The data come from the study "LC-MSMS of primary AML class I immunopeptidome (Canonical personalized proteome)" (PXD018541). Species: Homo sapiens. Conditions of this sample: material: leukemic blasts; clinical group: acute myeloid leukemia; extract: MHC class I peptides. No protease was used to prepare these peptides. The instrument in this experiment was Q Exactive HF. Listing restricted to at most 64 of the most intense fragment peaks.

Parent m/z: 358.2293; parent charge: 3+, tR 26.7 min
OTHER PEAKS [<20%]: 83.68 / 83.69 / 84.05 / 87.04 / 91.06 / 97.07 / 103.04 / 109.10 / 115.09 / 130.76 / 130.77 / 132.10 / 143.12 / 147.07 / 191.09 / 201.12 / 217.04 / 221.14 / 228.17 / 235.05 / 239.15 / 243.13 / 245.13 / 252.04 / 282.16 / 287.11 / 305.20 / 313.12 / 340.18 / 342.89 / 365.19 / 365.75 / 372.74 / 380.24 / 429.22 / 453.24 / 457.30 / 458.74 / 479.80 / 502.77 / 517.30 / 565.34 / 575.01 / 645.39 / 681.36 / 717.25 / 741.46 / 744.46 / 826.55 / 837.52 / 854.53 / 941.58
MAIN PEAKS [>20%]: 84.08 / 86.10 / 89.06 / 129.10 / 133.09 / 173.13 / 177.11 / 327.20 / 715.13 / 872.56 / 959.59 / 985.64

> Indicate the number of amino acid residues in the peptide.
9 amino acid residues.

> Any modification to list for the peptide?
No, none to report.

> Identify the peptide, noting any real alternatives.
SLKVKKQEL
Estimated confidence: almost certain

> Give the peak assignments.
86.10: imm(L/I), 173.13: a2, 872.56: y7, 84.08: imm(K-NH3), 985.64: y8, 744.46: y6, 132.10: y1, 645.39: y5, 201.12: b2, 941.58: b8, 517.30: y4, 372.74: y6 2+, 243.13: y2-H2O, 84.05: imm(E-H2O)

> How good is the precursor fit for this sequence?
The expected m/z is 358.2290, making the error +0.8 ppm.

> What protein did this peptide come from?
Rap1 GTPase-activating protein 2 (RAP1GAP2, Q684P5), residues 23 to 31.

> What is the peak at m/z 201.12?
m/z 201.12 is labelled b2, which refers to the first 2 residues (SL), charge 1+.